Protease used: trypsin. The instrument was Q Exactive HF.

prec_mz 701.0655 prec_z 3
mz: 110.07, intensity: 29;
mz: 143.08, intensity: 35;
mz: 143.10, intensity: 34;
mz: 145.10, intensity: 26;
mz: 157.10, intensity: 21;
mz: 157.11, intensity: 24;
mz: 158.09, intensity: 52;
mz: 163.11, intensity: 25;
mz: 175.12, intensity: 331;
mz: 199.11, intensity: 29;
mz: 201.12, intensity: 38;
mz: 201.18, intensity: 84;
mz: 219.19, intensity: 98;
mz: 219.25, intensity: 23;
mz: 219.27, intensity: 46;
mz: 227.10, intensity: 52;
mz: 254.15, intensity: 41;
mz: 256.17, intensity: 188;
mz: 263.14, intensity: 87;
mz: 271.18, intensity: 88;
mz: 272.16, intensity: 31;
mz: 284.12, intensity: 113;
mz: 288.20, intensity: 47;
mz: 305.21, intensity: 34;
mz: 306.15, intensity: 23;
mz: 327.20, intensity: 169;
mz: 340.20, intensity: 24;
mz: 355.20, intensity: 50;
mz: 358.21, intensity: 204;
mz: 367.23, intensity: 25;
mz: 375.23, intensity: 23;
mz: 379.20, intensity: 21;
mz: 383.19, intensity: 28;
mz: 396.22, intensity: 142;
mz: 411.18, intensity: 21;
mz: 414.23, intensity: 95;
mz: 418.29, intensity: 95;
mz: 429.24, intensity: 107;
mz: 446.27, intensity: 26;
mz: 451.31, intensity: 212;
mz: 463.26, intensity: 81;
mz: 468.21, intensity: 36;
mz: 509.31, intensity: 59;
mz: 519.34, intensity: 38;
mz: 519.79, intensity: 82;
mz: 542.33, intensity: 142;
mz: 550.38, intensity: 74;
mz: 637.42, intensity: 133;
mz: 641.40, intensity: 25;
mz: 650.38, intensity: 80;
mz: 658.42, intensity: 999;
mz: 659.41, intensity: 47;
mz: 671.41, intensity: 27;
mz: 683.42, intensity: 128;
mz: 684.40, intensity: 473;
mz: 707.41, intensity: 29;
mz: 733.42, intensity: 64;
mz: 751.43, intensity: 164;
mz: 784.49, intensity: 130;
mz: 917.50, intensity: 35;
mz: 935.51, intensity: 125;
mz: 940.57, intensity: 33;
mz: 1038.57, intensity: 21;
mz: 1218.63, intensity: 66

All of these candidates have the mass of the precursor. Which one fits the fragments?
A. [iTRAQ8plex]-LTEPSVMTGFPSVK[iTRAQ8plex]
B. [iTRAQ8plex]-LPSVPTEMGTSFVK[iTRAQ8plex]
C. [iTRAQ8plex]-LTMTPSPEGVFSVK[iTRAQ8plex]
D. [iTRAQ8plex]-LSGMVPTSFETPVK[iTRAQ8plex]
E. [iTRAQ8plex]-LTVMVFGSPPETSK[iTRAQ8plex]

Option C, [iTRAQ8plex]-LTMTPSPEGVFSVK[iTRAQ8plex]. Compare the matched b and y ions: 5 for A, 4 for B, 11 for C, 3 for D and 3 for E.

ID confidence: 0.99
Fragment matches:
284.12,int PEG
305.21,cleaved tag
383.19,int TPSP
411.18,int PSPE
418.29,b1
451.31,y1
468.21,int PSPEG
519.34,b2
550.38,y2
637.42,y3
650.38,b3
733.42,b4-18
751.43,b4
784.49,y4
917.50,b6-18
935.51,b6
940.57,y6
1218.63,b9